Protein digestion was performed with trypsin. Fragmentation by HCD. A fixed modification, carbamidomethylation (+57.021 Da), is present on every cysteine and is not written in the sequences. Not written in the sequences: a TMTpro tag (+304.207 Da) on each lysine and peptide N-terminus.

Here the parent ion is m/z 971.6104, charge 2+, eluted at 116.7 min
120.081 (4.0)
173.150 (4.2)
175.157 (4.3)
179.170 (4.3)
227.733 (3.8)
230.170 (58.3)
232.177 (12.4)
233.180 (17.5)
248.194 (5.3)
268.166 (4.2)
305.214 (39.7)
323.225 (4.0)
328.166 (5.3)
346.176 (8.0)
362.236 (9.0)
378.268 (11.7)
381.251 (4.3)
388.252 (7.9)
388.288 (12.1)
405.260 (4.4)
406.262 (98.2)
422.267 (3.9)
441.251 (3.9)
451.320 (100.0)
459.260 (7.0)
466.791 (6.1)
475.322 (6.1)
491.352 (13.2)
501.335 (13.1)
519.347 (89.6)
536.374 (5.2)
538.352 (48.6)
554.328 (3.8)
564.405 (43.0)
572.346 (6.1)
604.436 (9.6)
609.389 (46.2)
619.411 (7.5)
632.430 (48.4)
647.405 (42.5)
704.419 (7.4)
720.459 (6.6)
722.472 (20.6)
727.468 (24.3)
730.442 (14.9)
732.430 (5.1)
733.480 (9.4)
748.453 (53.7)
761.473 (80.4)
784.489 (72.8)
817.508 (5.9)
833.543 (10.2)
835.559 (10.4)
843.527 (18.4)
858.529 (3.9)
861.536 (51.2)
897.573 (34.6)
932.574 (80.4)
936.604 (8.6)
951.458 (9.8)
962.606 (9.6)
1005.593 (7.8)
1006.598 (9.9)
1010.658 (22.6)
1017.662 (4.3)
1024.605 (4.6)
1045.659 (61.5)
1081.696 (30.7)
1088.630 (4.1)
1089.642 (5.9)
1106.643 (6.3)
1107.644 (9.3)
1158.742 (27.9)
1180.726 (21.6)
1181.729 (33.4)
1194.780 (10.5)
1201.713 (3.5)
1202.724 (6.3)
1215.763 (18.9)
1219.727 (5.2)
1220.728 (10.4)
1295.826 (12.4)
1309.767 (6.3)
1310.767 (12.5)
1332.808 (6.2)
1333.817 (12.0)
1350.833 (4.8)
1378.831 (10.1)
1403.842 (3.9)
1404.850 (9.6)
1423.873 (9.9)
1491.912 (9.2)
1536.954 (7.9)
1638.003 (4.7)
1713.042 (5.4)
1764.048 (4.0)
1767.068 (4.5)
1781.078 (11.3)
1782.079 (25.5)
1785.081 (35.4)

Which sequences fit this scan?
  TLQTIALLGYLK (90%)

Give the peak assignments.
305.214,intact tag
378.268,a1
406.262,b1
451.320,y1
491.352,a2
501.335,b2-H2O
519.347,b2
564.405,y2
619.411,a3
647.405,b3
720.459,a4
727.468,y3
730.442,b4-H2O
748.453,b4
784.489,y4
833.543,a5
843.527,b5-H2O
861.536,b5
897.573,y5
932.574,b6
962.606,precursor-H2O++
1010.658,y6
1017.662,a7
1045.659,b7
1081.696,y7
1158.742,b8
1194.780,y8
1215.763,b9
1295.826,y9
1350.833,a10
1378.831,b10
1423.873,y10
1491.912,b11

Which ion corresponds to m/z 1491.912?
mz=1491.912; ion=b11; description=the first 11 residues (TLQTIALLGYL), charge 1+

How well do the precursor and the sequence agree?
Calculation gives m/z 971.6153, hence an error of -5.0 ppm.